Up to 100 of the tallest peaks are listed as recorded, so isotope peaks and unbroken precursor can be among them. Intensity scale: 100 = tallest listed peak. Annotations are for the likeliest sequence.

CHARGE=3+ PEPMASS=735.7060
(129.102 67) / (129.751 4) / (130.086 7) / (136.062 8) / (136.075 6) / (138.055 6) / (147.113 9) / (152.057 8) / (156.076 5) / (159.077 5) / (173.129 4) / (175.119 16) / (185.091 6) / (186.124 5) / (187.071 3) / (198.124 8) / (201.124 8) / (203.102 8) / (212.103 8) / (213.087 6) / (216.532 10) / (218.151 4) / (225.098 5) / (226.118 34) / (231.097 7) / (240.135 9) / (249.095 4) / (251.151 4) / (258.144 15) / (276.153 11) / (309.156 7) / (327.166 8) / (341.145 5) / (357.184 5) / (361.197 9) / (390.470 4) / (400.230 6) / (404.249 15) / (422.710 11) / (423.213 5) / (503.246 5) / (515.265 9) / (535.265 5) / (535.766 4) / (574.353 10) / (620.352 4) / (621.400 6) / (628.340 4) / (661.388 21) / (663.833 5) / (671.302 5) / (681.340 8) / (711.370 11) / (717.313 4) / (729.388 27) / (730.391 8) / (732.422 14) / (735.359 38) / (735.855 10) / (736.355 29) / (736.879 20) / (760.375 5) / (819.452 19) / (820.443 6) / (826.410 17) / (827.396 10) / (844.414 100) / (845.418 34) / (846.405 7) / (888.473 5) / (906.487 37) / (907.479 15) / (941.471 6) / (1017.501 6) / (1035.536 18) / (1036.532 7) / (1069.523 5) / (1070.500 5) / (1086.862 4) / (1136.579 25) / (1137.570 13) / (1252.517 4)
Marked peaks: y1 at 147.11, y2 at 276.15, y3 at 404.25, y5 at 574.35, y6 at 661.39, y7 at 732.42, y8 at 819.45, y9 at 906.49, y10 at 1035.54, y11 at 1136.58, y13^2 at 681.34, b3 at 400.23, b5 at 628.34, b6 at 729.39, b7 at 844.41, b7^2 at 422.71, b8 at 941.47, b9 at 1069.52, b9^2 at 535.27, y1-H2O at 129.10, y1-NH3 at 130.09, y2-H2O at 258.14, y9-H2O at 888.47, b2-H2O at 226.12, b6-H2O at 711.37, b7-H2O at 826.41, b7-NH3 at 827.40, int SA at 159.08, int DP-CO at 185.09, int TE-CO at 203.10, int DP at 213.09, int TE at 231.10, int PQT-H2O at 309.16, int PQT at 327.17, int DPQ at 341.15, b7^2 M+1 at 423.21, b9^2 M+1 at 535.77, b6 M+1 at 730.39, b7 M+1 at 845.42, y10 M+1 at 1036.53
Candidates: {"DKRDITDPQTESSASGLKEK": 0.99}
Calculated mass: 2204.0921 Da
Error: +1.9 ppm
Matched intensity: 65%
Observed mass: 2204.096 Da
Residues the ladder does not order: D1-R3, D4-I5, G16-L17

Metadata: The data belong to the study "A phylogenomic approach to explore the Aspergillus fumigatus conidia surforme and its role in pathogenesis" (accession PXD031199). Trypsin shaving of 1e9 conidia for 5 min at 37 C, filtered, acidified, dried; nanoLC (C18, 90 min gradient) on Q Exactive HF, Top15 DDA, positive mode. The sample: material: conidial surface peptides (trypsin shaving); medium: potato dextrose agar. enzyme=trypsin. Tandem mass spectra were obtained on Q Exactive HF.